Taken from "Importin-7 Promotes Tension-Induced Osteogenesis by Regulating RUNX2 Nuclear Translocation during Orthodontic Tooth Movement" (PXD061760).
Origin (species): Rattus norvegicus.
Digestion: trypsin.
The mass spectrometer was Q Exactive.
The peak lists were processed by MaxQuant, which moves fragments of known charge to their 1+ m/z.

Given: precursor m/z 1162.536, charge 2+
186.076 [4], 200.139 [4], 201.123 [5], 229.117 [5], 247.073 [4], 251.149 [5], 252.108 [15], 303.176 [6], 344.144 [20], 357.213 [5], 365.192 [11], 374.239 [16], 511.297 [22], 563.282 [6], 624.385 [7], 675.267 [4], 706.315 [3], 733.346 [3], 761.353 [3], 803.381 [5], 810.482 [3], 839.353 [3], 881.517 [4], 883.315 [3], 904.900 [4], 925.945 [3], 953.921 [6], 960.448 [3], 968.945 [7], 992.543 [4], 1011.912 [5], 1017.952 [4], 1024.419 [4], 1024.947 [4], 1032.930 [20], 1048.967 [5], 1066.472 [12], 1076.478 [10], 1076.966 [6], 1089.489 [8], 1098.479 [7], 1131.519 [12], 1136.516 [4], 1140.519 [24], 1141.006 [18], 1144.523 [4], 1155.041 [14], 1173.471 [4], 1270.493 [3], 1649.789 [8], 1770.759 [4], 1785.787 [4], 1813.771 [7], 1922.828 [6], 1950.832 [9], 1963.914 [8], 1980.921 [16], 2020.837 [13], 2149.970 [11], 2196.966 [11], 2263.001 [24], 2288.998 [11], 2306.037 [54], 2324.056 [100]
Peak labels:
374.239,y3 +NLK
511.297,y4 +H
624.385,y5 +L
810.482,y7 +SV
881.517,y8 +A
1649.789,y14
1980.921,y17 +MAE
229.117,b2 +VE
344.144,b3 +D
675.267,b6 +MAE
1813.771,b16
1950.832,b17 +H
1032.930,b18^2 +N
1089.489,b19^2 +L
357.213,y3-NH3
1963.914,y17-NH3
1024.419,b18-NH3^2
201.123,a2
1922.828,a17
2324.056,precursor
365.192,internal-LHN
Possible identities: {"VEDMAELTC[+57.0215]LNEASVLHNLK with a potassium ion in place of a proton (+37.956 Da); the site is not settled": "strong"}